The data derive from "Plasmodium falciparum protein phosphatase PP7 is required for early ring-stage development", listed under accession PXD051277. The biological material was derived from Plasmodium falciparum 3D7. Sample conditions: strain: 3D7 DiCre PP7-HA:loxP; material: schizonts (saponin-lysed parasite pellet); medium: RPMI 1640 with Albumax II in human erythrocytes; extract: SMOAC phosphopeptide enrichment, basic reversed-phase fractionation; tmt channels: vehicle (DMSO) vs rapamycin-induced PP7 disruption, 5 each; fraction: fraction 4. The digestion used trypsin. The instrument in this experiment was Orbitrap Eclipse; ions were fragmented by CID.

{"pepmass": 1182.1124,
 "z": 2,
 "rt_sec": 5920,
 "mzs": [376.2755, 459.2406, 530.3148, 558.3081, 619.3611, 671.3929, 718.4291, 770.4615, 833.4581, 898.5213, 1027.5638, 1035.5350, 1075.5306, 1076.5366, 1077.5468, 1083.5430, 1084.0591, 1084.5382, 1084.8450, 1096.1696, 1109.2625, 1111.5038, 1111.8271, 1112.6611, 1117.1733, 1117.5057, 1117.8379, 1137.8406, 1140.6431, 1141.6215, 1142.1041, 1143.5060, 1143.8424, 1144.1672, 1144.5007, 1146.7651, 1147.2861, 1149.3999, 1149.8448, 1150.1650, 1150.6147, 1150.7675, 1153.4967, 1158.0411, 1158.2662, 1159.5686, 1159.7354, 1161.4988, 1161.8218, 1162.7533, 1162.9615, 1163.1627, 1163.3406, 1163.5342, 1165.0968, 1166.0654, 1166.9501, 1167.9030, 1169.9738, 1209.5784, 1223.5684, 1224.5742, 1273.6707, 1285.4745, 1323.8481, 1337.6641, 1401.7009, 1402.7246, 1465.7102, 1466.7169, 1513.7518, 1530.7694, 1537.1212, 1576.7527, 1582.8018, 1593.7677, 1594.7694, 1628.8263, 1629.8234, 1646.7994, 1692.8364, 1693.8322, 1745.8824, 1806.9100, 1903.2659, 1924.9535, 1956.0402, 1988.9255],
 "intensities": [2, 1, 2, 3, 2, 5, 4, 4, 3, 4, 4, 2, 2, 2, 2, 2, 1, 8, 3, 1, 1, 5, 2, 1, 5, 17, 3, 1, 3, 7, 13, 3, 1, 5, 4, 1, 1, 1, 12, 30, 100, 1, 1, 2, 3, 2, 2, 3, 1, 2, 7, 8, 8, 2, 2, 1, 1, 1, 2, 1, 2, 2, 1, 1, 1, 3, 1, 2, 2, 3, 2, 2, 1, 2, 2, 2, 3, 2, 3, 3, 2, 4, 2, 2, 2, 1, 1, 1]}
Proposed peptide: [TMT6plex]-DNVIVQEIM[Oxidation]NEDVNEK[TMT6plex], probability 90%
Mods: a TMT 6/10/11-plex tag on the N-terminus, oxidation on M9 and a TMT 6/10/11-plex tag on K16 | Molecular formula: C94[13C]8H169N23[15N]2O36S | Cleavages seen: 12 of 15 | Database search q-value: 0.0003 | Protein match: Mature parasite-infected erythrocyte surface antigen (PF3D7_0500800, Q8I492) | Observed mass: 2362.210 Da
Fragment ions:
376.28 → y1 +K[TMT6plex]
619.36 → y3 +NE
718.43 → y4 +V
833.46 → y5 +D
1076.54 → y7 +NE
1223.57 → y8 +M[Oxidation]
1465.71 → y10 +EI
1593.77 → y11 +Q
1692.84 → y12 +V
459.24 → b2 +[TMT6plex]-DN
558.31 → b3 +V
671.39 → b4 +I
770.46 → b5 +V
898.52 → b6 +Q
1027.56 → b7 +E
1140.64 → b8 +I
1530.77 → b11 +M[Oxidation]NE
1401.70 → y10-CH4SO
1628.83 → y12-CH4SO
1513.75 → b11-NH3
530.31 → a3
1077.55 → y7 isotope
1224.57 → y8 isotope
1466.72 → y10 isotope
1594.77 → y11 isotope
1629.82 → y12-CH4SO isotope